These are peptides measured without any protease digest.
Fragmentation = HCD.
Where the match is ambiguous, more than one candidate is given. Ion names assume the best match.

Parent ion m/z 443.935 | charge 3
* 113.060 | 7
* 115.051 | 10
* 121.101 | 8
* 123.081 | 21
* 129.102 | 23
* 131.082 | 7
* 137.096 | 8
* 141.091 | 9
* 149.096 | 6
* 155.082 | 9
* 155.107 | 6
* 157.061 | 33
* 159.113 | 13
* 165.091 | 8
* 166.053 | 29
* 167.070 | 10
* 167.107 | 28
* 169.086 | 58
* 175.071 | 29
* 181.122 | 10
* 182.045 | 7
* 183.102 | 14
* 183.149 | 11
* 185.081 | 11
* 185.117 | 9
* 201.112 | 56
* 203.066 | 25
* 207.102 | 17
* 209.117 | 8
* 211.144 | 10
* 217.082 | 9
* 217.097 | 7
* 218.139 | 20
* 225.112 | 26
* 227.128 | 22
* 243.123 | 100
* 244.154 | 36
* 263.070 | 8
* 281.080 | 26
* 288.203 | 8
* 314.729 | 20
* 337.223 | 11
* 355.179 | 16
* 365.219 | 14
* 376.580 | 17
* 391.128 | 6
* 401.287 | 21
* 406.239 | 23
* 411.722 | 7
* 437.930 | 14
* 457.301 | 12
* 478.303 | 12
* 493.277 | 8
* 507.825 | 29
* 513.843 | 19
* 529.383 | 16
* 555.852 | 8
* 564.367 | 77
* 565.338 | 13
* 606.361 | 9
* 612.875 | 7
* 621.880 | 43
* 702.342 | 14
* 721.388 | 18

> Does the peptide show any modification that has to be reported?
No modifications to list.

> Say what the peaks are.
y9 2+ = 564.37 | y10 2+ = 621.88 | a2 = 175.07 | b2 = 203.07 | y3 = 401.29 | y5 2+ = 314.73 | y8 2+ = 513.84 | y9 3+ = 376.58 | y4 = 529.38 | b6 = 702.34 | parent-H2O 3+ = 437.93 | y7 2+ = 457.30 | y9-NH3 2+ = 555.85 | y2 = 288.20 | y10-H2O 2+ = 612.88

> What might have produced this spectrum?
SDTLREVKLRI (0.99)